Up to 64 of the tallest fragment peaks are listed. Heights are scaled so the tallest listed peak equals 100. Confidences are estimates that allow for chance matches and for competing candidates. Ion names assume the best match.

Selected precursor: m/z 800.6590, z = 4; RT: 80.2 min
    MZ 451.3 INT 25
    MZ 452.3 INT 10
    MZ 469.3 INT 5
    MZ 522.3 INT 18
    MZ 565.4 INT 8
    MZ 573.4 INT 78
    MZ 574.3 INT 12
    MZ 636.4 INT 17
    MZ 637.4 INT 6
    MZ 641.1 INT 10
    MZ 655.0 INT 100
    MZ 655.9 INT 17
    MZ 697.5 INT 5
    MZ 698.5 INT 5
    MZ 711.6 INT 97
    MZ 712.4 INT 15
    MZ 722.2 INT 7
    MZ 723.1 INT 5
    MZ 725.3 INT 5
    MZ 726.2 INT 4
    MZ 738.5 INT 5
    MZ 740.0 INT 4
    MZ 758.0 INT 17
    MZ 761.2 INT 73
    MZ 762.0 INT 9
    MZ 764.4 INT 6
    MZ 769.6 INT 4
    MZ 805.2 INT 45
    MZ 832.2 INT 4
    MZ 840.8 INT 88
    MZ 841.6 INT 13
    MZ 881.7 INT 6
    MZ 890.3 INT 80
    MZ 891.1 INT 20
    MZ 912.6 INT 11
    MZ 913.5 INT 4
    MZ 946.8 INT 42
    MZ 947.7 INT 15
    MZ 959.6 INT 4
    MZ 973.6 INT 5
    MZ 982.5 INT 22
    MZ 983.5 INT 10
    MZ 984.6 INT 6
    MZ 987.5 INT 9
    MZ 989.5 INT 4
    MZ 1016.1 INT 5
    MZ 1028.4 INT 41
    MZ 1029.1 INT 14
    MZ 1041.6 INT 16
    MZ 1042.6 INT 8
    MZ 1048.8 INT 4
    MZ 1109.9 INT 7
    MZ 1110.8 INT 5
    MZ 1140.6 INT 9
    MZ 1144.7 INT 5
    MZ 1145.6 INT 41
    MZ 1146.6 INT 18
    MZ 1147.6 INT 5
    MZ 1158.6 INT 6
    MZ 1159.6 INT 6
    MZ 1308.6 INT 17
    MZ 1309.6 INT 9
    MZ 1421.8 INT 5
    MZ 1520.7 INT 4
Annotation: y1 +K[iTRAQ8plex] at 451.3, y2 +A at 522.3, y3 +N at 636.4, y5 +EF at 912.6, y6 +E at 1041.6, y7 +V at 1140.6, y11^2+ at 805.2, y12^2+ +A at 840.8, y13^2+ +V at 890.3, y14^2+ +L at 946.8, y15^2+ +Y at 1028.4, y16^2+ +Y at 1109.9, b2 +[iTRAQ8plex]-M[Oxidation]L at 565.4, b3 +C[Carbamidomethyl] at 725.3, b5 +EQ at 982.5, b6 +Y at 1145.6, b6^2+ at 573.4, b7 +Y at 1308.6, b7^2+ at 655.0, b8 +L at 1421.8, b8^2+ at 711.6, b9 +V at 1520.7, b9^2+ at 761.2, b16^2+ at 1144.7, a3 at 697.5, y3 iso1 at 637.4, y5 iso1 at 913.5, b5 iso1 at 983.5, y6 iso1 at 1042.6, b6 iso1 at 1146.6, b7 iso1 at 1309.6
Suggested sequence: [iTRAQ8plex]-M[Oxidation]LC[Carbamidomethyl]EQYYLVAPELEVEEFNAK[iTRAQ8plex] [99%]
Modified residues: an iTRAQ 8-plex tag on the N-terminus, oxidation on M1, carbamidomethylation on C3 and an iTRAQ 8-plex tag on K21; Cleavages seen: 14 of 20; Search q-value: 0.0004; Source protein: Protein-serine/threonine kinase (Pdk3, A6IPZ9); Residues: 206-226; Measured neutral mass: 3198.607 Da

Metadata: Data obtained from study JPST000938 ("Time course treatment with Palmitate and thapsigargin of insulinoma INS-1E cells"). Organism: Rattus rattus. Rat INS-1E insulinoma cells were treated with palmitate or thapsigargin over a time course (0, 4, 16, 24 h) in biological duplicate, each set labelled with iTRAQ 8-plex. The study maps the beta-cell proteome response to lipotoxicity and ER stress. Digestion was done with trypsin. Tandem mass spectra were obtained on LTQ Orbitrap Velos by means of CID fragmentation. Fragment masses are of low resolution, good to about 0.5 m/z.